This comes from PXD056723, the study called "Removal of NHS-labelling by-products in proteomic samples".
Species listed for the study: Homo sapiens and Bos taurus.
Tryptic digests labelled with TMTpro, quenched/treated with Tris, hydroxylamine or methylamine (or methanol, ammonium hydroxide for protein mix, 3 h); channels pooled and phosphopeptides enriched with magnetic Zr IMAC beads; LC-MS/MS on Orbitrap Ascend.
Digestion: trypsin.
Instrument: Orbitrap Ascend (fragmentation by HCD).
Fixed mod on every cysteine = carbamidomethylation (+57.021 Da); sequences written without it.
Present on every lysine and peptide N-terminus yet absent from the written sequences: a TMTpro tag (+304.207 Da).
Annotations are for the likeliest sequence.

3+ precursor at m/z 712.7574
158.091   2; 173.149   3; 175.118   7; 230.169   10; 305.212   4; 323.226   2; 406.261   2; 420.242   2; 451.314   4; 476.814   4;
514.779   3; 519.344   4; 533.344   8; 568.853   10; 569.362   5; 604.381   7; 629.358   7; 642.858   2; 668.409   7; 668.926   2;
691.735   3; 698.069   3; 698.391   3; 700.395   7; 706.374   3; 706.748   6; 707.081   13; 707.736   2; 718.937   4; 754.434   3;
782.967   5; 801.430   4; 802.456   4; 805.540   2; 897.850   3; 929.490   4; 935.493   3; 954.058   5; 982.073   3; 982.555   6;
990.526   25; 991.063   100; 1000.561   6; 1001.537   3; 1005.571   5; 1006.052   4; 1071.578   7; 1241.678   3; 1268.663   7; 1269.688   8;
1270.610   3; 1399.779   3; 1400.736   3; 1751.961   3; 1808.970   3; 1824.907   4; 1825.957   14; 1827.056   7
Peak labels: {"175.118": "y1 +R", "1000.561": "y11", "1071.578": "y12 +A", "1241.678": "y14 +GI", "1399.779": "y16 +GT", "700.395": "y16^2", "476.814": "b4^2", "533.344": "b5^2 +I", "604.381": "b7^2 +AA", "668.409": "b8^2 +Q", "718.937": "b9^2 +T", "782.967": "b11^2 +AG", "158.091": "y1-NH3", "982.555": "y11-H2O", "706.748": "precursor-H2O^3", "707.081": "precursor-NH3^3", "305.212": "whole tag"}
Assignment: KGTGIAAQTAGIAAAAR (99%)
Chemical formula: C80[13C]14H164N24[15N]4O27; Monoisotopic mass: 2135.2672 Da; Share of listed intensity explained: 25%; Organism: Homo sapiens; Order not shown by the fragments: G2-T3, A10-G11, I12-A16